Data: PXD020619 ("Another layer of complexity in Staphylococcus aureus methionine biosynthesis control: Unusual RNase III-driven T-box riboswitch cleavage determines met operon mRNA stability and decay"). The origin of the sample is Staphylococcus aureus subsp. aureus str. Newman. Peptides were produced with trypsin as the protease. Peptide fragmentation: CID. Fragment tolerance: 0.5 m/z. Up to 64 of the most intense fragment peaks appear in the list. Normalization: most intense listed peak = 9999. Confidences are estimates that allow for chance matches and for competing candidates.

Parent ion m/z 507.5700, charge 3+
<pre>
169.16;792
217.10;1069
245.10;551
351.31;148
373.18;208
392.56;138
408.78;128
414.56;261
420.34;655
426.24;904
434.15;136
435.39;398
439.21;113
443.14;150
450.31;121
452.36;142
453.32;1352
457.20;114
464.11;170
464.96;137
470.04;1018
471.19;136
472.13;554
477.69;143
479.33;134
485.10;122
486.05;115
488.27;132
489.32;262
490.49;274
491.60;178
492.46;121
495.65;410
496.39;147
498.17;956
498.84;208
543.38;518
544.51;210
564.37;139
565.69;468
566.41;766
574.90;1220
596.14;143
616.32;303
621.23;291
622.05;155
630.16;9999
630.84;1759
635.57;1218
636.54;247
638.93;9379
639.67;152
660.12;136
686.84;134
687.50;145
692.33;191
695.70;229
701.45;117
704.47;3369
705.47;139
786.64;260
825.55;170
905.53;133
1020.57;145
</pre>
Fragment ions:
435.39: y(3)
453.32: y(7)++
574.90: y(9)++
638.93: y(10)++
426.24: y(10)+++
704.47: y(11)++
470.04: y(11)+++
245.10: b(2)
373.18: b(3)
616.32: b(5)
217.10: a(2)
630.16: y(10)-H2O++ or y(10)-NH3++
Candidates:
#1 LMQQDGFHEPYR: 99%
PTMs: none; Molecular formula: C67H97N19O20S; Calculated mass: 1519.6878 Da; Precursor mass error: +0.2 ppm; Protein match: Homoserine kinase (thrB, A6QGN2); Protein positions: 220-231; Order taken from the database: Q4-D5, G6-E9, P10-R12